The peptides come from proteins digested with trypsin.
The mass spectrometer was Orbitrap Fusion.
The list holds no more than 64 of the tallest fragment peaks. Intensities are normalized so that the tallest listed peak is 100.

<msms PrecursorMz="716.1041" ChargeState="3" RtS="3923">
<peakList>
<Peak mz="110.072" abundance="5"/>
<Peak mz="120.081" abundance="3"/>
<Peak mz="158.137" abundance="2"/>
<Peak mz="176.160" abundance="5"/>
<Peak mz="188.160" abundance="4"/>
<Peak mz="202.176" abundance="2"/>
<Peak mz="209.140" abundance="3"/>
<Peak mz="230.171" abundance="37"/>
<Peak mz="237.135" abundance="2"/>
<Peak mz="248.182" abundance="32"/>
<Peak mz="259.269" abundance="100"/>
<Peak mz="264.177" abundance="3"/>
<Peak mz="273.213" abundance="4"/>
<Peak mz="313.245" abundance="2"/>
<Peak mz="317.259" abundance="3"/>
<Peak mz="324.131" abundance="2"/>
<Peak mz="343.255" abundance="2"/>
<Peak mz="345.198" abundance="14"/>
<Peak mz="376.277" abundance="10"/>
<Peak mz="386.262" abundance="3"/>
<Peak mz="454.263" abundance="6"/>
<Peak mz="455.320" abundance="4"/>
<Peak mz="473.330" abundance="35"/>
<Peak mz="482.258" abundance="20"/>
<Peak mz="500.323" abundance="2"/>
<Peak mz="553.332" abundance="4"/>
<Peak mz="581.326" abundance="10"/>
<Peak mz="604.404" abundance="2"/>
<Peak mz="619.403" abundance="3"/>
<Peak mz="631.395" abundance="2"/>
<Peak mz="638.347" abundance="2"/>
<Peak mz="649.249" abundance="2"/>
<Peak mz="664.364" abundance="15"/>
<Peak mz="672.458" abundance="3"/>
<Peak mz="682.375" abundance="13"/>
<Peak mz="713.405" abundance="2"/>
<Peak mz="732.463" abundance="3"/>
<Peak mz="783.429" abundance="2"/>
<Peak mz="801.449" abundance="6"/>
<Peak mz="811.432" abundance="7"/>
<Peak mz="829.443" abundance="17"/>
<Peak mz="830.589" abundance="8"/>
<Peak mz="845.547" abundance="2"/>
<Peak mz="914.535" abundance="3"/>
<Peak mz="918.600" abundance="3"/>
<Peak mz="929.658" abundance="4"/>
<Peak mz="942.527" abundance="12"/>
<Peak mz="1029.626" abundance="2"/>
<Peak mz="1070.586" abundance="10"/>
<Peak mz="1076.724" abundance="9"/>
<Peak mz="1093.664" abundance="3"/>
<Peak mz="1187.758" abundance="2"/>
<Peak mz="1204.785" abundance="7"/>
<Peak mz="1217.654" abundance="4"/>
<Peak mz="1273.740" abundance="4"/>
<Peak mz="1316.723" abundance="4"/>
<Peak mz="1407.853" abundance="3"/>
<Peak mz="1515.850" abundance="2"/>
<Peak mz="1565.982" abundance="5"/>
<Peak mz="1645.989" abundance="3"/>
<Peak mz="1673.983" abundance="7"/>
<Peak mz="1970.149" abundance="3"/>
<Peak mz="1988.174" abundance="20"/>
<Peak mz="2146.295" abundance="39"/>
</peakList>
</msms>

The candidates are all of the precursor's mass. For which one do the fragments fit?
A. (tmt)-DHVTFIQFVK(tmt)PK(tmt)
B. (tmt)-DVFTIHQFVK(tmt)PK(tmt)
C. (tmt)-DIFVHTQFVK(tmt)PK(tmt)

Result: A, (tmt)-DHVTFIQFVK(tmt)PK(tmt). The number of matched b and y ions is 17 for A, 12 for B and 12 for C.

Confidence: 99%
Fragment assignments: [(2146.295, "p"), (230.171, "tag ion"), (473.330, "y2"), (482.258, "b2"), (829.443, "b5"), (664.364, "b4-H2O"), (345.198, "b1"), (682.375, "b4"), (942.527, "b6"), (376.277, "y1"), (581.326, "b3"), (1070.586, "b7"), (1076.724, "y5"), (830.589, "y3"), (1204.785, "y6"), (1673.983, "b10"), (811.432, "b5-H2O"), (454.263, "a2"), (801.449, "a5"), (1565.982, "y9"), (110.072, "Imm-H"), (553.332, "a3"), (1217.654, "b8"), (929.658, "y4"), (455.320, "y2-H2O"), (1316.723, "b9"), (914.535, "a6"), (120.081, "Imm-F"), (732.463, "int(QFVK(tmt))"), (1645.989, "a10"), (209.140, "int(HV-CO)"), (1187.758, "y6-NH3"), (604.404, "int(FVK(tmt))"), (237.135, "int(HV)")]